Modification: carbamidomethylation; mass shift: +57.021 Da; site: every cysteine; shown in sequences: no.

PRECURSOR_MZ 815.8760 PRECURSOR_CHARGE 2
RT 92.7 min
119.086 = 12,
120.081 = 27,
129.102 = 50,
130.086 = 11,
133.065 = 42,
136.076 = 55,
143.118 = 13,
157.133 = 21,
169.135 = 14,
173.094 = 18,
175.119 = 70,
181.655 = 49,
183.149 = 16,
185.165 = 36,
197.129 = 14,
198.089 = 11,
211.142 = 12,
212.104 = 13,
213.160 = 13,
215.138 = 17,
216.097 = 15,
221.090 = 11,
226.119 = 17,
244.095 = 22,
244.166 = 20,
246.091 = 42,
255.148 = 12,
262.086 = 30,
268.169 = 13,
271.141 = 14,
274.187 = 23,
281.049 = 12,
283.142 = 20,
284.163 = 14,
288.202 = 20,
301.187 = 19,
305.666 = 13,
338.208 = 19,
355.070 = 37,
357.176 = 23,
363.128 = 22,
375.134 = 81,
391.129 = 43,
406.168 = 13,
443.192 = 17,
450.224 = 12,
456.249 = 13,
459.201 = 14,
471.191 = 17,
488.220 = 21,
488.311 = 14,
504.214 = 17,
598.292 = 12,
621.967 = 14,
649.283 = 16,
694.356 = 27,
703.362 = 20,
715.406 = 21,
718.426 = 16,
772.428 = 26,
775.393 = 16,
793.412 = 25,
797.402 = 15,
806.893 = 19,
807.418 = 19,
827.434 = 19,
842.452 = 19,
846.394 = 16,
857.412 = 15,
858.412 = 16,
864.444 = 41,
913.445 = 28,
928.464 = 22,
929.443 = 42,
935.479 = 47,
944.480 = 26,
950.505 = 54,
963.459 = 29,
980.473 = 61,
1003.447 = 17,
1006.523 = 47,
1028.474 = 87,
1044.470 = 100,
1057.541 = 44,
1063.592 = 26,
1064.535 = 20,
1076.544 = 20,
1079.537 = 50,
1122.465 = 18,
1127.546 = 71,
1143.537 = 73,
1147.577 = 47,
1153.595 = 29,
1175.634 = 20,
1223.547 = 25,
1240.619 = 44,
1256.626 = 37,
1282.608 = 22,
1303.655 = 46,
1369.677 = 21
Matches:
1) MNELVDTTEM(ox)YLR (0.95)
Mods: oxidation on M10 | Calculated monoisotopic mass: 1629.7378 Da | Mass error: -0.2 ppm | Matched intensity: 26% | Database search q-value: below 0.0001 | Precursor neutral mass: 1629.737 Da
Identified fragments:
175.12  y1
288.20  y2
929.44  y7
1044.47  y8
1143.54  y9
1256.63  y10
246.09  b2
375.13  b3
488.22  b4
980.47  y8-64
1079.54  y9-64
471.19  b4-17
357.18  int(NEL)
456.25  int(NELV)
136.08  immonium Y

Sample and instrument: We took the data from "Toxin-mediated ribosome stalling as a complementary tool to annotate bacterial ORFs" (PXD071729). Sampled organism(s): Mycobacterium tuberculosis H37Rv. The enzyme used for digestion was trypsin. Acquisition was done on Orbitrap Eclipse.